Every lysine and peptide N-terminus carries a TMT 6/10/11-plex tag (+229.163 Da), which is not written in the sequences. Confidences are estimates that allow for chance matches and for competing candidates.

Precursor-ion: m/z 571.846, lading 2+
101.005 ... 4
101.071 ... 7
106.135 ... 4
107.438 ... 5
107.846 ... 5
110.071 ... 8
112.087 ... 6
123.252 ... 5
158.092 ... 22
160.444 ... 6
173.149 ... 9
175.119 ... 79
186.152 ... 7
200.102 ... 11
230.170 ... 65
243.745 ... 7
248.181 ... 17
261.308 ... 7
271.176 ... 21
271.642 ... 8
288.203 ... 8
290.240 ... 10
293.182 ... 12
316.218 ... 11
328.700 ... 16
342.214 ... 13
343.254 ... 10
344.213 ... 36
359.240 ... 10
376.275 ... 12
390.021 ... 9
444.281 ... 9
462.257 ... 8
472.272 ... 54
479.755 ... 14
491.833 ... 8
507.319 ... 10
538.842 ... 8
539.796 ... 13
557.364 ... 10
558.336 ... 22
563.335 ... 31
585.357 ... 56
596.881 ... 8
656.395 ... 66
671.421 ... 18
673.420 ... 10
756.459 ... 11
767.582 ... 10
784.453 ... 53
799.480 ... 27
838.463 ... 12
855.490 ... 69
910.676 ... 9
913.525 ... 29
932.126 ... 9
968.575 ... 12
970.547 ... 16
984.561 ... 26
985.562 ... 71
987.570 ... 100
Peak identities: y1+ = 175.119, b6+ = 855.490, b4+ = 656.395, cleaved tag = 230.170, b3+ = 585.357, b2+ = 472.272, b5+ = 784.453, b1+ = 344.213, precursor-NH3++ = 563.335, y7+ = 799.480, y1-NH3+ = 158.092, y5+ = 558.336, y2-NH3+ = 271.176, y6+ = 671.421, y3-NH3+ = 342.214, b7+ = 968.575, b6-NH3+ = 838.463, a1+ = 316.218, a5+ = 756.459, int(AQ) = 200.102, a3+ = 557.364, y3+ = 359.240, a2+ = 444.281, y2+ = 288.203, Q immonium = 101.071, R-NH3 immonium = 112.087
Suggested sequence: NQLAQALR
ID confidence: confident
Chemical formula: C46[13C]4H88N15[15N]O14
Calculated mass: 1141.6770 Da
Matched intensity: 59%
Bond coverage: 7 of 7
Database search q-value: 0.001
Source protein: Nonsense-mediated mRNA decay factor SMG8 (SMG8, A0A8C0MJW9)
Residues: 526-533
Organism: Canis lupus
Neutral mass: 1141.677 Da

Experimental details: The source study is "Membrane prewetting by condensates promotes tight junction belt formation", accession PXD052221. The biological source of the sample is Canis lupus familiaris. Conditions of this sample: strain: MDCK-II. Proteolysis was carried out with trypsin. Instrument of acquisition: Orbitrap Fusion Lumos.